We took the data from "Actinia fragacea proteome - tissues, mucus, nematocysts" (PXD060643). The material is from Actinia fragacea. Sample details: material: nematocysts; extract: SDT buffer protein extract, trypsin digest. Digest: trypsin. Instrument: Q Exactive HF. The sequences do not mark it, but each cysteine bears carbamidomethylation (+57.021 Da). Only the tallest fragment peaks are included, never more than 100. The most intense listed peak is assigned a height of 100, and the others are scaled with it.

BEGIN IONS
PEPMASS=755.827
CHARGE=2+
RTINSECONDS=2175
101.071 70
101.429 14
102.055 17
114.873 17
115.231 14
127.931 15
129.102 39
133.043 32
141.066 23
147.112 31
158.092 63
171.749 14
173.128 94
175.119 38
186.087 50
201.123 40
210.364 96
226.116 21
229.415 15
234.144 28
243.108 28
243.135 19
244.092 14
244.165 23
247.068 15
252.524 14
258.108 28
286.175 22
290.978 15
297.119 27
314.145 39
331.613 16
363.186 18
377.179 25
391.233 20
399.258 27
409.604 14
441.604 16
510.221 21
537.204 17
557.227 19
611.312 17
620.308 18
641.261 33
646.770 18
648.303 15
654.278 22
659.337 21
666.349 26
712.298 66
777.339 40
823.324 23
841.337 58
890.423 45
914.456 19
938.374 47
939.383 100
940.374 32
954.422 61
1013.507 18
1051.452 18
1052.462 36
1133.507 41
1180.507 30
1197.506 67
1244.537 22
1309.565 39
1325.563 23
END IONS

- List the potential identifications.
  #1 NAQNELEAMM[+15.9949]ESK (0.95)

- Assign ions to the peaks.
  147.112  y1+ +K
234.144  y2+ +S
363.186  y3+ +E
510.221  y4+ +M[+15.9949]
641.261  y5+ +M
712.298  y6+ +A
841.337  y7+ +E
954.422  y8+ +L
1197.506  y10+ +NE
1325.563  y11+ +Q
186.087  b2+ +NA
314.145  b3+ +Q
557.227  b5+ +NE
129.102  y1-H2O+
648.303  y6-CH4SO+
777.339  y7-CH4SO+
823.324  y7-H2O+
890.423  y8-CH4SO+
1133.507  y10-CH4SO+
654.278  y11-H2O++
297.119  b3-NH3+
158.092  a2+
101.071  imm. Q
102.055  imm. E

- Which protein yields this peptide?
  Myosin-10-like (LOC116307794, A0A6P8J216, Actinia tenebrosa), residues 1496 to 1508.

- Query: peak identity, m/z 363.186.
  m/z 363.186 corresponds to y3+, i.e. the last 3 residues (ESK), charge 1+.

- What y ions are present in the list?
  y1, y2, y3, y4, y5, y6, y7, y8, y10 and y11.